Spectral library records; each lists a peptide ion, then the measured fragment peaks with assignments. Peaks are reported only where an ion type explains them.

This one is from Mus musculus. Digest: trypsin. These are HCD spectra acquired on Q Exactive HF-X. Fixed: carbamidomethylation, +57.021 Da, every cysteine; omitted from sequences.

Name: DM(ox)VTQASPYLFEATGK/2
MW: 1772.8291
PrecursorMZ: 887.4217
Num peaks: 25
129.103 8 y1-H2O
199.072 5 b2-CH4SO
201.123 8 internal VT
204.135 7 y2
230.113 5 internal TQ
263.070 100 b2
298.141 5 b3-CH4SO
305.184 9 y3
362.138 32 b3
376.220 9 y4
445.176 17 b4-H2O
463.186 21 b4
505.262 13 y5
573.237 6 b5-H2O
598.284 5 b6-CH4SO
644.271 6 b6-H2O
652.330 14 y6
662.284 11 b6
765.412 6 y7
1025.532 43 y9
1112.563 41 y10
1183.602 32 y11
1294.627 8 y12-NH3
1311.659 13 y12
1412.709 20 y13
How sure: almost certain, 99%